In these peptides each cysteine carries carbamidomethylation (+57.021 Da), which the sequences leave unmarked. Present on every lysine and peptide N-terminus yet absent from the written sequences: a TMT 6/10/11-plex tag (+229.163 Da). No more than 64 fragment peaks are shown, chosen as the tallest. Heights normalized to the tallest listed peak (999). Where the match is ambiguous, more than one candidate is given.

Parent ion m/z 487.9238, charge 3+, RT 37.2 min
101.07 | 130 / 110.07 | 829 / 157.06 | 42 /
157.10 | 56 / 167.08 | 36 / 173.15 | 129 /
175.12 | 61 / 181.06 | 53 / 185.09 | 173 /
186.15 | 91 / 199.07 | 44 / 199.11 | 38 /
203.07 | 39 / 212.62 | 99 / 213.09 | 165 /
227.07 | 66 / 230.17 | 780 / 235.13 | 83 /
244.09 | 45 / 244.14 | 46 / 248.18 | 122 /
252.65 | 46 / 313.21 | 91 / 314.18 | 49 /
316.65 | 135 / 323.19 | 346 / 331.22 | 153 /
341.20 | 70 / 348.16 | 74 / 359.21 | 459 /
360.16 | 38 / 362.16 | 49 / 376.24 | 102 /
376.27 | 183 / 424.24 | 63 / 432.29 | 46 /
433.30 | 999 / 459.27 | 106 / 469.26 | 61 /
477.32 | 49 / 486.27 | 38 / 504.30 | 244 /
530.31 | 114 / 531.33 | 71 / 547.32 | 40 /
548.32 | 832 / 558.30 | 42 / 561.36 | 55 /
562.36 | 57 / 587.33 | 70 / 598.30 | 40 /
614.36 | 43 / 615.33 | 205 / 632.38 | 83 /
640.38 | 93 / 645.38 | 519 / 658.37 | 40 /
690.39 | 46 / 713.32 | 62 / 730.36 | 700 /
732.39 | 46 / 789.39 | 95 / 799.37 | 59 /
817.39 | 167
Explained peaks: immonium Q (101.07), internal SP-CO (157.10), internal SP-H2O (167.08), internal SP (185.09), internal DS (203.07), internal PD (213.09), whole tag (230.17), internal QD (244.09), y_4-H2O 2+ (314.18), y_4 2+ (323.19), a_1 (331.22), b_1 (359.21), y_1 (376.27), y_2 (433.30), a_2 (459.27), b_2-H2O (469.26), y_3-H2O (530.31), y_3 (548.32), a_3 (587.33), b_3-NH3 (598.30), b_3 (615.33), y_4 (645.38), b_4-NH3 (713.32), b_4 (730.36), a_5 (789.39), b_5-H2O (799.37), b_5 (817.39)
Best hit: EQQDSPDGK (confidence 0.99)
PTMs: only the fixed ones
Formula: C55[13C]8H102N14[15N]2O23
Theoretical neutral mass: 1460.7513 Da
Intensity explained: 66%
Backbone bonds with an ion: 7 of 8
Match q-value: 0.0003
Species: Bos taurus

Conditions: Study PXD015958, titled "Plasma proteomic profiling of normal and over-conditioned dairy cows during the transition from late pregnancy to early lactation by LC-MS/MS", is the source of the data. Organism(s): Bos taurus. Experimental condition: strain: Holstein; material: blood plasma. The protease here was trypsin. Instrument: Q Exactive Plus.